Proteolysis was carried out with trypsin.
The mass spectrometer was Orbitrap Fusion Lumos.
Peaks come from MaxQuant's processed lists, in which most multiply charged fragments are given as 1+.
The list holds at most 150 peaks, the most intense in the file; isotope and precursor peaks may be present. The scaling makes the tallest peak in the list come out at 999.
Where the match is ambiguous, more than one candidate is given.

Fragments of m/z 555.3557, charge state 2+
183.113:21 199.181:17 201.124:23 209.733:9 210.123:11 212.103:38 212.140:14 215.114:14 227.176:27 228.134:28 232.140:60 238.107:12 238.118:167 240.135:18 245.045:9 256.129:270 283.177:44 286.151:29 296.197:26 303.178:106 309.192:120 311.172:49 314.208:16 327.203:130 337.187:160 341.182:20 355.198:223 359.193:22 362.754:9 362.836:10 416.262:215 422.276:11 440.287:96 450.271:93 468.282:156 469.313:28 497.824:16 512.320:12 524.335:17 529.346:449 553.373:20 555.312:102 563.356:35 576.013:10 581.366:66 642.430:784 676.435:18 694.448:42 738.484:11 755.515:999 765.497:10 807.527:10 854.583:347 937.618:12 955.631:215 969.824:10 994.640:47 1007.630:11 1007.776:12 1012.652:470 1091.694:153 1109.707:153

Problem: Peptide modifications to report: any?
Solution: No modification to report.

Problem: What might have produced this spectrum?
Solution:
  PGTVLILLAGR (prob. 99%)

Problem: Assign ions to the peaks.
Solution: 183.11: internal-TV-18, 199.18: internal-LI-28, 201.12: internal-TV, 215.11: y2-17, 227.18: internal-LI, 228.13: a3, 232.14: y2, 238.12: b3-18, 256.13: b3, 286.15: y3-17, 296.20: internal-TVL-18, 303.18: y3, 314.21: internal-TVL, 327.20: a4, 337.19: b4-18, 355.20: b4, 416.26: y4, 440.29: a5, 450.27: b5-18, 468.28: b5, 469.31: y9-18^2, 497.82: y10-18^2, 512.32: y5-17, 529.35: y5, 553.37: a6, 563.36: b6-18, 581.37: b6, 642.43: y6, 676.44: b7-18, 694.45: b7, 738.48: y7-17, 755.52: y7, 807.53: b8, 854.58: y8, 937.62: y9-18, 955.63: y9, 994.64: y10-18, 1012.65: y10, 1109.71: prec

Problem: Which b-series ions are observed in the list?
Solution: b3, b4, b5, b6, b7 and b8.